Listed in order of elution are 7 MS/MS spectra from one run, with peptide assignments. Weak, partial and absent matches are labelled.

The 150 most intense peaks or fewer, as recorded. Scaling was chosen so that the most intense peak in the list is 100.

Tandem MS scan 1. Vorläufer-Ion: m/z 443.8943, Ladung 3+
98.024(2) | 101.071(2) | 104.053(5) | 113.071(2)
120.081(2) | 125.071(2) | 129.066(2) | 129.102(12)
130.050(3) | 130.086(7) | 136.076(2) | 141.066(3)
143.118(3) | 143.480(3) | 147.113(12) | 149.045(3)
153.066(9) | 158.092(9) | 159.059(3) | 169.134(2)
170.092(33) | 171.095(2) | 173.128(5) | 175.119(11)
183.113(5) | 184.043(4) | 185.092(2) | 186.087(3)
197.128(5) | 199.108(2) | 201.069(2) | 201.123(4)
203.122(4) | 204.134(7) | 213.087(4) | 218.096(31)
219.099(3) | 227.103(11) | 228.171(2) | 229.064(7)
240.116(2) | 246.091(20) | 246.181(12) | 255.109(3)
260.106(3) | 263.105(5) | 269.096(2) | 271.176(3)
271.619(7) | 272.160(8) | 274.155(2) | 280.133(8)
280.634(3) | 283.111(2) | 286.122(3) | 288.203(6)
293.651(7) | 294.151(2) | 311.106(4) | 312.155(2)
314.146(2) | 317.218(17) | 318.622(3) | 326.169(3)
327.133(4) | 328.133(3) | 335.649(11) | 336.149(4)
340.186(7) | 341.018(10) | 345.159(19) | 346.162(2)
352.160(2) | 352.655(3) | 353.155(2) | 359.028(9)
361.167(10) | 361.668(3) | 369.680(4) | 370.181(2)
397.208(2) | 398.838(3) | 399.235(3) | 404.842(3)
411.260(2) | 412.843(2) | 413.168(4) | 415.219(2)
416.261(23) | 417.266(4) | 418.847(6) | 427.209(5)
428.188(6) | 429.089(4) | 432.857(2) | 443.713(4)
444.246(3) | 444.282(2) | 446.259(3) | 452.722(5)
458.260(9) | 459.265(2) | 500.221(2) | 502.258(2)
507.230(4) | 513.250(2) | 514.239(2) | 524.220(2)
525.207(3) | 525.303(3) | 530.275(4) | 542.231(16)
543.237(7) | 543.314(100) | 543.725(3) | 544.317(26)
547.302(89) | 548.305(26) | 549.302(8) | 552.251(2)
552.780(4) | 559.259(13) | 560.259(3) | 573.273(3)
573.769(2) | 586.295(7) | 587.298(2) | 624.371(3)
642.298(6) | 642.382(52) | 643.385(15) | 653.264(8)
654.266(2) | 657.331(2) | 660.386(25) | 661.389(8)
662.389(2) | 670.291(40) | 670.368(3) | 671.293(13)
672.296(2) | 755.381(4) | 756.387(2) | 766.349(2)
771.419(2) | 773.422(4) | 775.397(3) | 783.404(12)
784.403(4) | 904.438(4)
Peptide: [Acetyl]-DRNNQIMQLR [leaning]
Neutral mass: 1328.661 Da
Fragment matches:
101.071	Imm-Q
104.053	Imm-M
130.050	a1
158.092	y1-NH3
175.119	y1
263.105	b4-NH3^2
271.176	y2-NH3
271.619	b4^2
274.155	y4^2
288.203	y2
314.146	b2
327.133	b5-NH3^2
335.649	b5^2
336.149	b5^2 iso1
399.235	y3-NH3
416.261	y3
417.266	y3 iso1
428.188	b3
513.250	int RNNQ
514.239	a4
524.220	b4-H2O
525.207	b4-NH3
530.275	y4-NH3
542.231	b4
543.237	b4 iso1
547.302	y4
548.305	y4 iso1
642.298	a5
653.264	b5-NH3
654.266	b5-NH3 iso1
660.386	y5
661.389	y5 iso1
662.389	y5 iso2
670.291	b5
671.293	b5 iso1
672.296	b5 iso2
766.349	b6-NH3
771.419	y6-NH3

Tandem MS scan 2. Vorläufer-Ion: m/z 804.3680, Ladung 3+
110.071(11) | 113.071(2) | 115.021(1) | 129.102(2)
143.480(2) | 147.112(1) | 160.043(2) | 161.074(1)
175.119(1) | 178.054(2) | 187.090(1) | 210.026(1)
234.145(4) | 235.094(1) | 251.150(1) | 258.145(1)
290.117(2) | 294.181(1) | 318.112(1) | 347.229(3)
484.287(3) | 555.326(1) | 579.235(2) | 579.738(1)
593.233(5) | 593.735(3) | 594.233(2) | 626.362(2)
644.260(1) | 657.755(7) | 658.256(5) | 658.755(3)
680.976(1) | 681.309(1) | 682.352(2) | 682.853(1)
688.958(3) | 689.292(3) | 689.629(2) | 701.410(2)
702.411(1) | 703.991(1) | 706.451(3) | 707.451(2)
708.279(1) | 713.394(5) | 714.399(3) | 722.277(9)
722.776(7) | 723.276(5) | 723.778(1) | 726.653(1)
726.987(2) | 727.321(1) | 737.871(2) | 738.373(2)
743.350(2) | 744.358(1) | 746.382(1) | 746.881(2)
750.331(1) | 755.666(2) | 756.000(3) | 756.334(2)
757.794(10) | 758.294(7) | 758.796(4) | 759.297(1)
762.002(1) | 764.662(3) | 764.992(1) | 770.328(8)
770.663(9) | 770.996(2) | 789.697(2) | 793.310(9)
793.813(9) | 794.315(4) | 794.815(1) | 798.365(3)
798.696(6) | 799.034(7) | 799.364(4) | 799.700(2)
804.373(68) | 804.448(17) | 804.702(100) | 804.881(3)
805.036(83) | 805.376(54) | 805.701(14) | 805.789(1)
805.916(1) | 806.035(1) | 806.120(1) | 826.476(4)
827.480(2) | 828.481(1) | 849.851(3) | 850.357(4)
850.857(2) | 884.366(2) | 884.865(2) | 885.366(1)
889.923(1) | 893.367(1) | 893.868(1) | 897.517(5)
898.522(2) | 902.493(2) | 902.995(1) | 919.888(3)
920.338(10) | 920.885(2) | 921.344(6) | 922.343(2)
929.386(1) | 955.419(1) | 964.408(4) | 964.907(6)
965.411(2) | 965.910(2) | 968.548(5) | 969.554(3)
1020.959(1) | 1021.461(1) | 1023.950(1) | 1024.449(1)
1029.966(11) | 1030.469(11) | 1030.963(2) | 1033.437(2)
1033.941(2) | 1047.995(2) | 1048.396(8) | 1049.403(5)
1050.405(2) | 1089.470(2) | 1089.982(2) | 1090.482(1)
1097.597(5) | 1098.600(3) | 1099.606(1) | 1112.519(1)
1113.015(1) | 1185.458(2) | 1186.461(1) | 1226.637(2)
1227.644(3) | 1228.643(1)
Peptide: ME[Carbamidomethyl]ESRDDQHEEAALSAAHLSK [doubtful] / [Carbamidomethyl]-MEESRDDQHEEAALSAAHLSK [doubtful] / M[Carbamidomethyl]EESRDDQHEEAALSAAHLSK [doubtful]
Neutral mass: 2410.082 Da
Fragment matches (best match):
110.071	Imm-H
129.102	y1-H2O
147.112	y1
234.145	y2
251.150	int HL
290.117	a2
318.112	b2
347.229	y3
484.287	y4
555.326	y5
593.233	b9^2
593.735	b9^2 iso1
594.233	b9^2 iso2
626.362	y6
657.755	b10^2
658.256	b10^2 iso1
658.755	b10^2 iso2
682.352	y13^2
682.853	y13^2 iso1
713.394	y7
714.399	y7 iso1
722.277	b11^2
722.776	b11^2 iso1
723.276	b11^2 iso2
723.778	b11^2 iso3
737.871	y14-NH3^2
738.373	y14-NH3^2 iso1
746.382	y14^2
746.881	y14^2 iso1
757.794	b12^2
758.294	b12^2 iso1
758.796	b12^2 iso2
759.297	b12^2 iso3
793.310	b13^2
793.813	b13^2 iso1
794.315	b13^2 iso2
794.815	b13^2 iso3
798.365	p-H2O^3
798.696	p-NH3^3
799.034	p-NH3^3 iso1
799.364	p-NH3^3 iso2
799.700	p-NH3^3 iso3
826.476	y8
827.480	y8 iso1
828.481	y8 iso2
849.851	b14^2
850.357	b14^2 iso1
850.857	b14^2 iso2
884.366	b15-H2O^2
884.865	b15-H2O^2 iso1
885.366	b15-H2O^2 iso2
893.367	b15^2
893.868	b15^2 iso1
897.517	y9
898.522	y9 iso1
919.888	b16-H2O^2
920.338	b7
921.344	b7 iso1
922.343	b7 iso2
964.408	b17^2
964.907	b17^2 iso1
965.411	b17^2 iso2
965.910	b17^2 iso3
968.548	y10
969.554	y10 iso1
1048.396	b8
1049.403	b8 iso1
1050.405	b8 iso2
1089.470	b19^2
1097.597	y11
1098.600	y11 iso1
1099.606	y11 iso2
1185.458	b9
1186.461	b9 iso1
1226.637	y12
1227.644	y12 iso1
1228.643	y12 iso2

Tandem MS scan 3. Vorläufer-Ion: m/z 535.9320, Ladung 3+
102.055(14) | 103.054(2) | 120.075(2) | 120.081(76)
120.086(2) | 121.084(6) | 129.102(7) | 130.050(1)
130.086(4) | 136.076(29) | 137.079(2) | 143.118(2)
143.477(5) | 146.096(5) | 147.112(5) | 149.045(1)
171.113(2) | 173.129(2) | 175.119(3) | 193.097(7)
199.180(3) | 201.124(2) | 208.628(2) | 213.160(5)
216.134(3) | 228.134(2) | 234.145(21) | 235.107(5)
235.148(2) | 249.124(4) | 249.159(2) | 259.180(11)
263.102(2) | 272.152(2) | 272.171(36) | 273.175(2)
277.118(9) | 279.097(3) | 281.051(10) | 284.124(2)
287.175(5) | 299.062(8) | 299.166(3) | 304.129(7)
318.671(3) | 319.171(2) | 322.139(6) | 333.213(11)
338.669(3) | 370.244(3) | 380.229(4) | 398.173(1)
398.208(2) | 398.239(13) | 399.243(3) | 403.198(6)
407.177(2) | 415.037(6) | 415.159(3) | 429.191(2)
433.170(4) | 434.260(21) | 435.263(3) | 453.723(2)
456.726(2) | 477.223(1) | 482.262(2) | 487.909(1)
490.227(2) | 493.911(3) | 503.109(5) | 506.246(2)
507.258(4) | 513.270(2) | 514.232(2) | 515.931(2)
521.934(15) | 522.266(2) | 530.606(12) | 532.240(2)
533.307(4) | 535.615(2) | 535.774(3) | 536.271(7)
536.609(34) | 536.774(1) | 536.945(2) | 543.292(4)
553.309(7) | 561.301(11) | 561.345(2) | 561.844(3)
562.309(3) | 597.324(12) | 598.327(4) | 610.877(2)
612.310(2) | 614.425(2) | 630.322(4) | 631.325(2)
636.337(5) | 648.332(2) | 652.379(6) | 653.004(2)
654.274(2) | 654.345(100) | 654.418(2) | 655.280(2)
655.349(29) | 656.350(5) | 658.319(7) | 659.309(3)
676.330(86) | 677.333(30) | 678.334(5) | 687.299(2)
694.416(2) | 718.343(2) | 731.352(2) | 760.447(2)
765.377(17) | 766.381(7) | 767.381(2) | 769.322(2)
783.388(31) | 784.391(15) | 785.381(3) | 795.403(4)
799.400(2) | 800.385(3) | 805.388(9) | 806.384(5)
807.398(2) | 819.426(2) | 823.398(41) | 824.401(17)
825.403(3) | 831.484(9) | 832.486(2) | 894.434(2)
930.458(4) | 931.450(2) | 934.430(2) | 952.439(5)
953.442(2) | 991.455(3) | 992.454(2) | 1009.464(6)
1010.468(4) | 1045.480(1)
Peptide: [Acetyl]-KGGLYDFEGYTVSK [fairly confident]
Monoisotopic mass: 1604.7722 Da
Precursor error: +1.2 ppm
Neutral mass: 1604.774 Da
Fragment matches:
102.055	Imm-E
120.081	Imm-F
121.084	Imm-F iso1
129.102	y1-H2O
130.086	y1-NH3
136.076	Imm-Y
137.079	Imm-Y iso1
143.118	a1
147.112	y1
171.113	b1
173.129	int TV-CO
201.124	int TV
208.628	y4-H2O^2
216.134	y2-H2O
228.134	b2
234.145	y2
235.107	int DF-CO
235.148	y2 iso1
249.124	int FE-CO
263.102	int DF
272.152	b5-H2O^2
277.118	int FE
279.097	int YD
299.166	y5^2
304.129	int GYT-H2O
318.671	y6-H2O^2
319.171	y6-H2O^2 iso1
322.139	int GYT
333.213	y3
338.669	b6^2
370.244	a4
380.229	b4-H2O
398.239	b4
399.243	b4 iso1
403.198	b7-H2O^2
434.260	y4
435.263	y4 iso1
456.726	y8-H2O^2
533.307	a5
543.292	b5-H2O
561.301	b5
562.309	b5 iso1
597.324	y5
598.327	y5 iso1
636.337	y6-H2O
648.332	a6
654.345	y6
655.349	y6 iso1
656.350	y6 iso2
658.319	b6-H2O
659.309	b6-NH3
676.330	b6
677.333	b6 iso1
678.334	b6 iso2
718.343	y13^2
765.377	y7-H2O
766.381	y7-H2O iso1
767.381	y7-H2O iso2
783.388	y7
784.391	y7 iso1
795.403	a7
805.388	b7-H2O
806.384	b7-H2O iso1
823.398	b7
824.401	b7 iso1
825.403	b7 iso2
930.458	y8
934.430	b8-H2O
952.439	b8
953.442	b8 iso1
991.455	b9-H2O
992.454	b9-H2O iso1
1009.464	b9
1010.468	b9 iso1
1045.480	y9

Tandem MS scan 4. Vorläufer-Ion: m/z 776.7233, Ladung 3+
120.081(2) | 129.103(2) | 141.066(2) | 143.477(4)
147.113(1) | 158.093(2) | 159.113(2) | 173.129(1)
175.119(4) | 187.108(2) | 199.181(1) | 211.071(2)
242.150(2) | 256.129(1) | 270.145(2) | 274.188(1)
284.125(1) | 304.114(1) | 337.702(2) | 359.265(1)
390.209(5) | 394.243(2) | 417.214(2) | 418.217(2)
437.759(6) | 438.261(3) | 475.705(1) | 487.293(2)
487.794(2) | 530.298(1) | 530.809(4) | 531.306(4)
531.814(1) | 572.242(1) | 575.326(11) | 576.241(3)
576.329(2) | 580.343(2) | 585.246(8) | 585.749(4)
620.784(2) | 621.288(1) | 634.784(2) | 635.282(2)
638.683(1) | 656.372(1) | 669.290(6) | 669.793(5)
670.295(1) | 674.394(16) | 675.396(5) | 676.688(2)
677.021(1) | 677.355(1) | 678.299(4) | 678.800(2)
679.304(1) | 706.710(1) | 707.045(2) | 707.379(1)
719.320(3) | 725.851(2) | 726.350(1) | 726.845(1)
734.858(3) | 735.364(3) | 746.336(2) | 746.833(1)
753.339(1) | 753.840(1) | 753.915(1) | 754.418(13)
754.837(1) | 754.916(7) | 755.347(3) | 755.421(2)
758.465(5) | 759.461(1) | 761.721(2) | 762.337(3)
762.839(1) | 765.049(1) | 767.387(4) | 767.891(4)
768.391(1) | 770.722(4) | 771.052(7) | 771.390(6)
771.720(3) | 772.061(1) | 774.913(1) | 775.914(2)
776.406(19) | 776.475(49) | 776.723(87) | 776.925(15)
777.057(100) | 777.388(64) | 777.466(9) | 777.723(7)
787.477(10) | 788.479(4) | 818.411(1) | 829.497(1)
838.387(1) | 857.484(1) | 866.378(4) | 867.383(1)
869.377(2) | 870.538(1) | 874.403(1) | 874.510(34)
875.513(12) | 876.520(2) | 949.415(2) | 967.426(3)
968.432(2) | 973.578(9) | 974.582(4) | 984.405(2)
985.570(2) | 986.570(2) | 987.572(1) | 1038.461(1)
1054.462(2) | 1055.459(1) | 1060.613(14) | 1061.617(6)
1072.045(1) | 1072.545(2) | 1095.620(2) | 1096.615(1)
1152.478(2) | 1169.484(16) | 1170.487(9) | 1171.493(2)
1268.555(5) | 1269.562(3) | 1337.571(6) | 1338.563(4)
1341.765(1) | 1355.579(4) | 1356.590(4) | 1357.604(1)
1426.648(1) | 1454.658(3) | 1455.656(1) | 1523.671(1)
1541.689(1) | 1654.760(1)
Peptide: NADDRFFTSDVSVSLVK[Carbamidomethyl]NTR [fairly confident]
Monoisotopic mass: 2327.1506 Da
Precursor error: -1.1 ppm
Neutral mass: 2327.148 Da
Fragment matches:
120.081	Imm-F
158.093	a2
159.113	int VS-CO
175.119	y1
187.108	int VS
304.114	int TSD
337.702	y5^2
390.209	y3
394.243	y6^2
437.759	y7^2
438.261	y7^2 iso1
475.705	b8-NH3^2
487.293	y8^2
487.794	y8^2 iso1
530.809	y9^2
531.306	y9^2 iso1
572.242	b5
575.326	y4
576.241	b10-H2O^2
576.329	y4 iso1
580.343	y10^2
585.246	b10^2
585.749	b10^2 iso1
634.784	b11^2
635.282	b11^2 iso1
669.290	b12-H2O^2
669.793	b12-H2O^2 iso1
670.295	b12-H2O^2 iso2
674.394	y5
675.396	y5 iso1
676.688	y17^3
677.021	y17^3 iso1
677.355	y17^3 iso2
678.299	b12^2
678.800	b12^2 iso1
679.304	b12^2 iso2
762.337	b14-H2O^2
762.839	b14-H2O^2 iso1
770.722	p-H2O^3
771.052	p-NH3^3
771.390	p-NH3^3 iso1
771.720	p-NH3^3 iso2
772.061	p-NH3^3 iso3
776.723	p^3
777.057	p^3 iso1
777.388	p^3 iso2
777.723	p^3 iso3
787.477	y6
788.479	y6 iso1
838.387	a7
857.484	y7-NH3
866.378	b7
867.383	b7 iso1
874.510	y7
875.513	y7 iso1
876.520	y7 iso2
949.415	b8-H2O
967.426	b8
968.432	b8 iso1
973.578	y8
974.582	y8 iso1
1054.462	b9
1055.459	b9 iso1
1060.613	y9
1061.617	y9 iso1
1072.045	y18^2
1072.545	y18^2 iso1
1169.484	b10
1170.487	b10 iso1
1171.493	b10 iso2
1268.555	b11
1269.562	b11 iso1
1337.571	b12-H2O
1338.563	b12-H2O iso1
1355.579	b12
1356.590	b12 iso1
1357.604	b12 iso2
1454.658	b13
1455.656	b13 iso1
1523.671	b14-H2O
1541.689	b14
1654.760	b15

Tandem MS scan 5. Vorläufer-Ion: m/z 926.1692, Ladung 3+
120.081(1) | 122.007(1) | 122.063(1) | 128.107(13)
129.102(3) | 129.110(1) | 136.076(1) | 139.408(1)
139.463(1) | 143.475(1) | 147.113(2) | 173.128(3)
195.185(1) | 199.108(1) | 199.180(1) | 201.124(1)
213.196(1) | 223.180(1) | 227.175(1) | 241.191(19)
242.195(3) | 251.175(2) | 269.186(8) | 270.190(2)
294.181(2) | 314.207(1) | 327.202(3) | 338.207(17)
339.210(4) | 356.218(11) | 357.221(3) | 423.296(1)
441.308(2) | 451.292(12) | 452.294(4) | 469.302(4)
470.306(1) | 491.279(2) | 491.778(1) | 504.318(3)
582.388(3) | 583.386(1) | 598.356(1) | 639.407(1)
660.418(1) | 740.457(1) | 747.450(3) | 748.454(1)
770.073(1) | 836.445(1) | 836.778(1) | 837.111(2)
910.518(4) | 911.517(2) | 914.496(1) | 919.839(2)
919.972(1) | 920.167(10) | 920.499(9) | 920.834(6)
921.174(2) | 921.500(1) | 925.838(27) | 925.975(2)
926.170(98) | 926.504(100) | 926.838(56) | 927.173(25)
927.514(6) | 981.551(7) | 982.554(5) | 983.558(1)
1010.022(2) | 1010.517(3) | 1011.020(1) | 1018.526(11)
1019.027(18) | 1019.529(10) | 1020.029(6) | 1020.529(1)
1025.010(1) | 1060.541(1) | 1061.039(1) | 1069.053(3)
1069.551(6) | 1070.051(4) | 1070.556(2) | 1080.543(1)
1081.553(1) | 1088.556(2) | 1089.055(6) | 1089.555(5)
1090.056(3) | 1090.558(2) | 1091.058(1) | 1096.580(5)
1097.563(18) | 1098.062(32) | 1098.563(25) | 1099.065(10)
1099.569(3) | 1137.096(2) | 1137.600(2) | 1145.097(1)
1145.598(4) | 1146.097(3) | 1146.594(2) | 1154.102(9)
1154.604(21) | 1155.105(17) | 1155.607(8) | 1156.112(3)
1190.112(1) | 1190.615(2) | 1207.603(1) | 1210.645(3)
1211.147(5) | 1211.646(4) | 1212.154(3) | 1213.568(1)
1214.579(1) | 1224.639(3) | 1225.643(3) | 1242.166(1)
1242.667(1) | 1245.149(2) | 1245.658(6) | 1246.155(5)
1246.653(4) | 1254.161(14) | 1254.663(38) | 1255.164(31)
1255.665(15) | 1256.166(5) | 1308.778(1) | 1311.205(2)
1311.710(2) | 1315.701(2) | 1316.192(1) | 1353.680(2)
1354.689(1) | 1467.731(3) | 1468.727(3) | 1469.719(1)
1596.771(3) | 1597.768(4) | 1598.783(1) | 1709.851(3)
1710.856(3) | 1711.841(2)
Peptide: not identified
Neutral mass: 2775.486 Da

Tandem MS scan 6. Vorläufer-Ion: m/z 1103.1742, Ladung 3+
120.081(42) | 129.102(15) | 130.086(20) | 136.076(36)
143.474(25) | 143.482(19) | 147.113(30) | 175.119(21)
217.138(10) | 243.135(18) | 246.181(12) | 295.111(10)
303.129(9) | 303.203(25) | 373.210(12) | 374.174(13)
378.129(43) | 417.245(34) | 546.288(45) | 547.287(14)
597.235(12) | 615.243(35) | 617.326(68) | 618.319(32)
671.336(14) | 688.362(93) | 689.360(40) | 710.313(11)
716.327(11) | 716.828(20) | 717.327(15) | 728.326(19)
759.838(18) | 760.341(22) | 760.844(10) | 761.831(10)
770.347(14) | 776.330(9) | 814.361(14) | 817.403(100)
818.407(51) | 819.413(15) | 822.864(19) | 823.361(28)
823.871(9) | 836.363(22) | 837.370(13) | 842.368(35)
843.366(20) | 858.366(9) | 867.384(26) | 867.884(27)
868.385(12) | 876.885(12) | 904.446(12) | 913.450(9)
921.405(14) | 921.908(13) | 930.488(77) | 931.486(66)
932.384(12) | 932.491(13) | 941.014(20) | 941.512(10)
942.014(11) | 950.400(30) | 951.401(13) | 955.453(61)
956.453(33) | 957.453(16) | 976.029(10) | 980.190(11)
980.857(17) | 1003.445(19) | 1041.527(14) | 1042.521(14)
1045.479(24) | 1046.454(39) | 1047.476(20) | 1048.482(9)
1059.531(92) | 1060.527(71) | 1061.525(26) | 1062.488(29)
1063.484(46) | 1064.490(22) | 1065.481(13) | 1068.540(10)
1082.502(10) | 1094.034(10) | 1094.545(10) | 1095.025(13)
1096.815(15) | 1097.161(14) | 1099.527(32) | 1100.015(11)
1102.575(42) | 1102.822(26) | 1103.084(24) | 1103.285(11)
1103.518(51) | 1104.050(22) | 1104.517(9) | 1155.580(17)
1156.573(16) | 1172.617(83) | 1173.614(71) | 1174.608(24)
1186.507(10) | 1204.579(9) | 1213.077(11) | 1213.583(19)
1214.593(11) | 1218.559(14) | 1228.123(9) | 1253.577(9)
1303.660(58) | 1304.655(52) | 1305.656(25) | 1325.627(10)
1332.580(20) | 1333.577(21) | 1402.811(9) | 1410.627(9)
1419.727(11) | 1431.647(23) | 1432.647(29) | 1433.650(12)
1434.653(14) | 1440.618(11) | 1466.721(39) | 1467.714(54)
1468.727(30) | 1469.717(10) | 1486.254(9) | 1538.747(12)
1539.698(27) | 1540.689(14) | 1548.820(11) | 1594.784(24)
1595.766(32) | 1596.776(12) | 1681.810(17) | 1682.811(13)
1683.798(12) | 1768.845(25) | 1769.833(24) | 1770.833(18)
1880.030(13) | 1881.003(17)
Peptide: not identified
Neutral mass: 3306.501 Da

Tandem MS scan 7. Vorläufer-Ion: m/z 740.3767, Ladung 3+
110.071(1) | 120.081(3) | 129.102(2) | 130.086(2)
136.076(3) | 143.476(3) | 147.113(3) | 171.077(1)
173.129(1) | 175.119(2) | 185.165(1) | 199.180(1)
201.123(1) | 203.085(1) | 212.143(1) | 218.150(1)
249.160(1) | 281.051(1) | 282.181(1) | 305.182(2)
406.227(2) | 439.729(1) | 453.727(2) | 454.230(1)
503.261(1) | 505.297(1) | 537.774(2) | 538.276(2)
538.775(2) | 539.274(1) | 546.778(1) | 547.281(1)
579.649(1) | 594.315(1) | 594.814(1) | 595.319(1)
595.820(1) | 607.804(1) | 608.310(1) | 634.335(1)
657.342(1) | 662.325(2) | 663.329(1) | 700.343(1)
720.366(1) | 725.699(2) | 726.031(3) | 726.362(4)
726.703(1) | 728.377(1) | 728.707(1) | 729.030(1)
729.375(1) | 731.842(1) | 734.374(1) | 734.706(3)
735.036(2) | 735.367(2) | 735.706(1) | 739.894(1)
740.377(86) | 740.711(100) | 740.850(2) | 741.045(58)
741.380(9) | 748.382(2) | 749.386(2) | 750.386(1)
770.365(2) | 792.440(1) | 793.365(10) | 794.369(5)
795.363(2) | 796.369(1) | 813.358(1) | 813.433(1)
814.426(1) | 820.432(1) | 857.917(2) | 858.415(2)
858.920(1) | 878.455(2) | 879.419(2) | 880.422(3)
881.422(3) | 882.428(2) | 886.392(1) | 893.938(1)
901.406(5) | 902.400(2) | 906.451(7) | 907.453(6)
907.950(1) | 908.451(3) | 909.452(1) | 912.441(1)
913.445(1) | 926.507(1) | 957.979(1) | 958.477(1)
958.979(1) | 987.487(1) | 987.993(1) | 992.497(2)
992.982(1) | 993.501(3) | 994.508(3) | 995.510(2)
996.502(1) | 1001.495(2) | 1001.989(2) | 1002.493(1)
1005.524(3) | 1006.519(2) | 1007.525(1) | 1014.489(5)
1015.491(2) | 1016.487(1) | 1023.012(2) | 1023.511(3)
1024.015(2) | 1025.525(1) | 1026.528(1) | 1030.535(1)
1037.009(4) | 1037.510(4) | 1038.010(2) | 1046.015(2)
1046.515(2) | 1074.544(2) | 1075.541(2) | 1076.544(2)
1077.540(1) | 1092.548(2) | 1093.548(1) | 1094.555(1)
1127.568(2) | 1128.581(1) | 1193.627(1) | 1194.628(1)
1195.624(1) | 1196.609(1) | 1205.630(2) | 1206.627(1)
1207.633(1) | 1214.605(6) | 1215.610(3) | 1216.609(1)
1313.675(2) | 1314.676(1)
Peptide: GVRDYAMIVSLLMNEVTSAK plus a sodium ion in place of a proton (+21.982 Da), site not determined [fairly confident]
Neutral mass: 2218.108 Da
Fragment matches:
129.102	a2
130.086	y1-NH3
136.076	Imm-Y
147.113	y1
201.123	y2-NH3
203.085	int AM
218.150	y2
305.182	y3
406.227	y4
453.727	b8^2
454.230	b8^2 iso1
503.261	b9^2
505.297	y5
537.774	b10-H2O^2
538.276	b10-H2O^2 iso1
538.775	b10-H2O^2 iso2
539.274	b10-H2O^2 iso3
546.778	b10^2
547.281	b10^2 iso1
594.315	b11-H2O^2
607.804	y11^2
608.310	y11^2 iso1
657.342	y12^2
662.325	b6
663.329	b6 iso1
734.374	p-H2O^3
734.706	p-NH3^3
735.036	p-NH3^3 iso1
735.367	p-NH3^3 iso2
735.706	p-NH3^3 iso3
740.377	p^3
740.711	p^3 iso1
741.045	p^3 iso2
741.380	p^3 iso3
770.365	y7
793.365	b7
794.369	b7 iso1
857.917	b15^2
858.415	b15^2 iso1
858.920	b15^2 iso2
878.455	a8
901.406	y8
906.451	b8
907.453	b8 iso1
908.451	b8 iso2
909.452	b8 iso3
957.979	b17^2
958.477	b17^2 iso1
958.979	b17^2 iso2
992.982	b18-NH3^2
1001.495	b18^2
1001.989	b18^2 iso1
1002.493	b18^2 iso2
1005.524	b9
1006.519	b9 iso1
1007.525	b9 iso2
1014.489	y9
1015.491	y9 iso1
1016.487	y9 iso2
1023.012	y18-H2O^2
1023.511	y18-H2O^2 iso1
1024.015	y18-H2O^2 iso2
1037.009	b19^2
1037.510	b19^2 iso1
1038.010	b19^2 iso2
1074.544	b10-H2O
1075.541	b10-H2O iso1
1076.544	b10-H2O iso2
1077.540	b10-H2O iso3
1092.548	b10
1093.548	b10 iso1
1094.555	b10 iso2
1127.568	y10
1205.630	b11
1206.627	b11 iso1
1207.633	b11 iso2
1214.605	y11
1215.610	y11 iso1
1216.609	y11 iso2
1313.675	y12
1314.676	y12 iso1

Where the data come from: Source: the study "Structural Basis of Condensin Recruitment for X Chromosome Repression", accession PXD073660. Taxon: Caenorhabditis elegans. Recombinant proteins cross-linked with 0.5 mM BS3, cross-linked bands excised from SDS-PAGE, in-gel trypsin digest; Vanquish Neo with 50 cm µPAC Neo column, 60 min gradient; Orbitrap Ascend DDA, stepped HCD. The sample: treatment: BS3 cross-linking; dose: 0.5 mM BS3; extract: in-gel trypsin digest of cross-linked bands. Proteins were cut into peptides with trypsin. Acquired on Orbitrap Ascend.